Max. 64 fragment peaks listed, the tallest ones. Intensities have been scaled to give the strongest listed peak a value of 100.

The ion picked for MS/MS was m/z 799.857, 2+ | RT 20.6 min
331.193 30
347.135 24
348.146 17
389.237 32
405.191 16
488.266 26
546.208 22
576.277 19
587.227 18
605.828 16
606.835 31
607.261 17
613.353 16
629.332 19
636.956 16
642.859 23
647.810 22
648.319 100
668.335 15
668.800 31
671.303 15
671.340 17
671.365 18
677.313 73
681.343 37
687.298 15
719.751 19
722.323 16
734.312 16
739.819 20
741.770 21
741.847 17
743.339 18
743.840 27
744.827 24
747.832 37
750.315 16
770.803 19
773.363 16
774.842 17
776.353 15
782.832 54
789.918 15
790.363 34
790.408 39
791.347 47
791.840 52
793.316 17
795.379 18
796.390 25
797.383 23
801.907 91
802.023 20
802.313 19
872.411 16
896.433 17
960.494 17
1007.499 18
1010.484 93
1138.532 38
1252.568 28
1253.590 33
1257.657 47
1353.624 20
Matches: {"NMTNQNTNEYLEK": "99%"}
PTMs: none
Explained intensity: 27%
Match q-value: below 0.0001
Protein: Histone deacetylase 1 (HDAC1, Q13547)
Residues: 349-361
Organism: Homo sapiens
Cleavage: one end was not made by the enzyme
Residues whose order the peaks leave open: N1-M2, E9-Y10, L11-K13
Peak labels:
b(3)+ 347.135
y(3)+ 389.237
y(11)-NH3++ 668.800
y(11)++ 677.313
y(5)+ 681.343
y(12)-NH3++ 734.312
parent-NH3++ 791.347
y(6)+ 795.379
y(7)+ 896.433
y(8)+ 1010.484
y(9)+ 1138.532
y(10)+ 1252.568
y(11)+ 1353.624

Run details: This sample is of Homo sapiens origin. The sample: material: esophagogastric junction tissue. The digesting enzyme was trypsin. Data acquired on autoflex.